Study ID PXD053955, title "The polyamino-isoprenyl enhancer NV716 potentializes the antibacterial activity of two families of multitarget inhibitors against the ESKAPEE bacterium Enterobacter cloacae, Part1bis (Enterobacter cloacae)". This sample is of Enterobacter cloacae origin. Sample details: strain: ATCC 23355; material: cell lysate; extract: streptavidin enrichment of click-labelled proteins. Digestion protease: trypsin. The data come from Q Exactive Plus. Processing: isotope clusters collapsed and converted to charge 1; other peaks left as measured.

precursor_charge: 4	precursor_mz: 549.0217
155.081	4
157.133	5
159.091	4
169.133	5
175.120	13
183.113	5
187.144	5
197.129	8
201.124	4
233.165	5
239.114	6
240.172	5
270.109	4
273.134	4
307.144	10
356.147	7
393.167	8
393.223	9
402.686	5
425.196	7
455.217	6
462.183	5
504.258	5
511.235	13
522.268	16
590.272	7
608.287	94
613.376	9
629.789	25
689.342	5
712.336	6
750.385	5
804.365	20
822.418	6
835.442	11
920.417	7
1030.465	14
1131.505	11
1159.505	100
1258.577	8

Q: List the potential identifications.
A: THDVHVDPEEVLTLPGFC(+57.02)K, very strong, 99%

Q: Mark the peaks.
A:
1159.51 b10
608.29 y5
629.79 b11 2+
804.37 b7
1030.47 b9
511.24 y4
1131.51 a10
307.14 y2
1258.58 b11
356.15 int(PEE)
590.27 b5
455.22 int(PEEV)
822.42 y7
239.11 b2
462.18 int(PGFC(+57.02))
689.34 b6
402.69 b7 2+
155.08 int(PG)

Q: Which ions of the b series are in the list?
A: b2, b5, b6, b7, b9, b10 and b11.

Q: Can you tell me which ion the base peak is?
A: That's b10 at m/z 1159.505, in other words the first 10 residues (THDVHVDPEE), charge 1+.